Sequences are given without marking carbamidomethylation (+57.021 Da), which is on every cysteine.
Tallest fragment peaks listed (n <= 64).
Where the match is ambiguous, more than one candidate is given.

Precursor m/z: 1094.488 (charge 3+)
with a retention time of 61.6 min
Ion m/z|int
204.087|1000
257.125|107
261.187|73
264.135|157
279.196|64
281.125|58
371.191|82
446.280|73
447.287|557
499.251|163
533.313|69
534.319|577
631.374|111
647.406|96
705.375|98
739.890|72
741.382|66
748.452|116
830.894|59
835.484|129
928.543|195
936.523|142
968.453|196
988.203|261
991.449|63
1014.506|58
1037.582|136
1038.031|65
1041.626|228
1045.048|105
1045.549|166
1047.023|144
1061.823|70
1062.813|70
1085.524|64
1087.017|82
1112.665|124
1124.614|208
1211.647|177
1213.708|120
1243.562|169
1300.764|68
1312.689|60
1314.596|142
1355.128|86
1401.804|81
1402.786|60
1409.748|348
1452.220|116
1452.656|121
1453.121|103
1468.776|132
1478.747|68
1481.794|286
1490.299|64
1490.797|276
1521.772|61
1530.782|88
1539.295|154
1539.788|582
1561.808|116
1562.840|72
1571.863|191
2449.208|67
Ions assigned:
- 281.125: b3-98
- 371.191: y7^2+
- 499.251: b10-98^2+
- 741.382: y7
- 968.453: y27^3+
- 1014.506: y9
- 1061.823: p-98^3+
- 1243.562: y12
- 1314.596: y13
- 1355.128: y25^2+
Peptide candidates:
  NPS[+79.9663]PPPPGRDKEEEEEVAGGDCIGSTVYSK	0.60
Precursor neutral mass: 3280.442 Da

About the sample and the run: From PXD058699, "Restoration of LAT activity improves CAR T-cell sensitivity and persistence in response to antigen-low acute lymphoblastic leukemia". Species of origin: Homo sapiens. SDS/TCEP lysis, SP3 digestion with Lys-C/trypsin, TiO2 then Fe-NTA phosphopeptide enrichment, high-pH C18 fractionation into 12 concatenated fractions; SILAC (light/medium/heavy) analysed on Q Exactive HF-X. Sample details: strain: Jurkat (CD22BBz CAR clone) co-incubated with NALM6; material: cells; time: 15 min co-incubation; extract: phosphopeptides (TiO2 and Fe-NTA enrichment); fraction: high pH fraction 11. Peptides were generated by digestion with trypsin. MS instrument: Q Exactive HF-X | fragmentation: HCD.